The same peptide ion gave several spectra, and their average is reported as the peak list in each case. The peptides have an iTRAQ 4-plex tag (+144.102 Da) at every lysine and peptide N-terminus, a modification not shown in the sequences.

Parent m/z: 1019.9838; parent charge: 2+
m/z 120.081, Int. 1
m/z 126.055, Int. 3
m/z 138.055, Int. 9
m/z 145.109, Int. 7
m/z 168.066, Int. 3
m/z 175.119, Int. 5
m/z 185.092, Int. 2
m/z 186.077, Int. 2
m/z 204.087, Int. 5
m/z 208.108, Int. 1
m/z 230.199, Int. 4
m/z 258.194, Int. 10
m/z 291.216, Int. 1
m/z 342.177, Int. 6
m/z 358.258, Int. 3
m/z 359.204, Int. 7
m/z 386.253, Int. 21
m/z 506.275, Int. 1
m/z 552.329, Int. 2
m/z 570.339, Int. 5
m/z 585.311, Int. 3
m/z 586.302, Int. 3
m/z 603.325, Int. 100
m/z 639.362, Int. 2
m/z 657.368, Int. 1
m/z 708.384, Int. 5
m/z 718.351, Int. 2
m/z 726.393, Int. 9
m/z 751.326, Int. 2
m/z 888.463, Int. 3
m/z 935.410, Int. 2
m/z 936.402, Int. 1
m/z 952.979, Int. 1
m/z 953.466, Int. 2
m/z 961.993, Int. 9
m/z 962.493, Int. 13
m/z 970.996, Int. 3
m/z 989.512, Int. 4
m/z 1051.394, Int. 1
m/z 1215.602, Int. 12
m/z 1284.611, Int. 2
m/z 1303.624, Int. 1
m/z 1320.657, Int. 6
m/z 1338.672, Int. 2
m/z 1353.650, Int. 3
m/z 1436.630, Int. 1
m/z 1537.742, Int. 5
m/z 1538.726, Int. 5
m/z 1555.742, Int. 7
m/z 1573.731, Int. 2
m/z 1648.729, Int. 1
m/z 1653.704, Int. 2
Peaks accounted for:
175.119,y1
359.204,y3
506.275,y4
603.325,y5
718.351,y6
888.463,y8
989.512,y9
1215.602,y11
1653.704,y15
258.194,b1
386.253,b2
570.339,b4
657.368,b5
1436.630,b12
342.177,y3-NH3
585.311,y5-H2O
586.302,y5-NH3
1284.611,y12-H3PO4
1555.742,y15-H3PO4
552.329,b4-H2O
639.362,b5-H2O
726.393,b6-H3PO4
1303.624,b11-H2O
1338.672,b12-H3PO4
230.199,a1
358.258,a2
970.996,parent-H3PO4++
185.092,internal PS
120.081,immonium F
145.109,cleaved tag
Sequence: LQPSSS(+79.97)PETGLDPFPSR
Assignment confidence: 0.98
Mods: phosphorylation on S6
Formula: C83[13C]3H136N22[15N]O32P
Share of listed intensity explained: 74%
Organism: Mus musculus

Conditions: Sample organism: Mus musculus. Ion dissociation was performed by HCD.